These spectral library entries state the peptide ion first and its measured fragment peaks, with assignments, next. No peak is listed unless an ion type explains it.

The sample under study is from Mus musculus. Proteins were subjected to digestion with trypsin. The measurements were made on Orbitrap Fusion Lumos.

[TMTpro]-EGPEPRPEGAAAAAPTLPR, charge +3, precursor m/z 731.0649
1806.927	6% (b16)
1757.927	30% (y18)
1608.829	19% (b14)
1537.790	11% (b13)
1474.812	100% (y15)
1466.758	9% (b12)
1457.776	4% (y15-NH3)
1395.729	6% (b11)
1221.657	35% (y13)
1203.655	4% (y13-H2O)
1124.608	4% (y12)
995.561	16% (y11)
970.527	7% (b6)
953.503	5% (b6-NH3)
951.515	3% (b17-H2O 2+)
867.506	8% (y9)
796.470	5% (y8)
725.432	3% (y7)
717.374	44% (b4)
689.381	13% (y14 2+)
654.395	4% (y6)
598.813	3% (b8 2+)
583.356	8% (y5)
491.279	6% (b2)
434.257	14% (b1)
406.262	6% (a1)
385.255	5% (y3)
368.228	3% (y3-NH3)
305.214	7% (whole tag)
284.123	3% (int GPE)
272.171	12% (y2)
255.145	21% (y2-NH3)
254.161	9% (y2-H2O)
227.102	3% (int PE)
199.107	5% (int PT)
181.097	4% (int PT-H2O)
175.118	10% (y1)
171.113	3% (int PT-CO)
158.092	4% (y1-NH3)
Certainty: 99%

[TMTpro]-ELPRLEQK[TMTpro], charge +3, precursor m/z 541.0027
1170.687	8% (b7)
821.501	16% (y4)
783.465	18% (b4-NH3)
708.420	19% (y3)
594.373	27% (y7 2+)
579.377	21% (y2)
562.346	9% (y2-NH3)
547.340	42% (b2)
537.832	14% (y6 2+)
521.815	14% (b6 2+)
451.319	100% (y1)
434.257	29% (b1)
406.262	55% (a1)
305.214	46% (whole tag)
Certainty: 99%

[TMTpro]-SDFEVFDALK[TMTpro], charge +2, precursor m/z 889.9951
1328.670	19% (b9)
1215.584	43% (b8)
1144.548	100% (b7)
1029.520	24% (b6)
996.608	18% (y6)
897.532	43% (y5)
882.453	62% (b5)
854.459	15% (a5)
783.384	82% (b4)
750.471	17% (y4)
654.337	16% (b3)
635.441	68% (y3)
564.404	44% (y2)
507.274	54% (b2)
451.319	96% (y1)
305.215	21% (whole tag)
Certainty: 99%

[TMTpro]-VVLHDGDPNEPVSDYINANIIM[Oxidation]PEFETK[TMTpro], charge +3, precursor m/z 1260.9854
1778.891	31% (b14)
1380.705	63% (b10)
1250.697	13% (y8-CH4SO)
1184.587	12% (y7-NH3)
1177.587	14% (b19 2+)
1137.607	30% (b8)
1054.574	89% (y6)
1040.569	100% (b7)
971.476	32% (b15 2+)
868.520	21% (b5)
828.473	16% (y4)
753.491	14% (b4)
739.386	26% (b11 2+)
681.409	24% (y3)
616.436	18% (b3)
552.366	33% (y2)
503.352	34% (b2)
463.272	12% (b6 2+)
451.319	24% (y1)
404.283	26% (b1)
399.189	14% (int PVSD)
341.146	12% (int PNE)
212.101	9% (int PN)
Certainty: 99%

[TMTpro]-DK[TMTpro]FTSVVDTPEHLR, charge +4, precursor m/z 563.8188
1500.854	34% (b8)
1286.758	48% (b6)
1268.750	15% (b6-H2O)
1258.764	22% (a6)
1187.691	78% (b5)
1169.681	66% (b5-H2O)
1152.599	3% (y10)
1100.659	29% (b4)
1082.649	11% (b4-H2O)
1065.566	2% (y9)
999.610	26% (b3)
971.616	4% (a3)
966.500	16% (y8)
948.487	6% (y8-H2O)
867.431	43% (y7)
852.542	47% (b2)
849.419	8% (y7-H2O)
752.404	39% (y6)
734.393	4% (y6-H2O)
651.356	100% (y5)
633.345	2% (y5-H2O)
554.304	15% (y4)
425.262	22% (y3)
425.213	3% (y7-H2O 2+)
420.241	5% (b1)
364.160	3% (int PEH)
305.214	4% (whole tag)
288.203	5% (y2)
217.081	2% (int DT)
215.102	4% (int VD)
213.134	3% (y3 2+)
199.107	3% (int TP)
187.107	3% (int SV)
175.118	13% (y1)
120.080	14% (F immonium)
110.071	9% (H immonium)
Certainty: 99%